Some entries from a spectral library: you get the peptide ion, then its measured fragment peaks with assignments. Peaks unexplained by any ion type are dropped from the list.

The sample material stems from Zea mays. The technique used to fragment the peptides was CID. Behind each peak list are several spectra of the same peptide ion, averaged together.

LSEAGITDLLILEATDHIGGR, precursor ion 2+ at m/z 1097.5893
289.156; I=430 <y3>
345.134; I=350 <internal SEAG>
401.195; I=119 <b4>
402.240; I=267 <y4>
440.207; I=295 <b5-H2O>
539.297; I=841 <y5>
543.306; I=338 <a6>
553.290; I=232 <b6-H2O>
571.300; I=471 <b6>
654.326; I=373 <y6>
672.347; I=183 <b7>
755.369; I=423 <y7>
769.363; I=156 <b8-H2O>
787.372; I=501 <b8>
812.429; I=122 <y15++>
826.406; I=647 <y8>
868.968; I=81 <y16++>
872.458; I=118 <a9>
882.445; I=226 <b9-H2O>
897.478; I=139 <y17++>
900.455; I=602 <b9>
932.998; I=158 <y18++>
955.446; I=858 <y9>
985.544; I=102 <a10>
995.529; I=191 <b10-H2O>
997.523; I=151 <y19++>
1013.539; I=469 <b10>
1041.031; I=85 <y20++>
1068.530; I=999 <y10>
1088.570; I=253 <p-H2O++>
1108.609; I=77 <b11-H2O>
1126.621; I=285 <b11>
1181.613; I=638 <y11>
1239.704; I=95 <b12>
1294.696; I=279 <y12>
1407.779; I=95 <y13>
1522.804; I=79 <y14>
1623.854; I=92 <y15>
P(correct): 0.99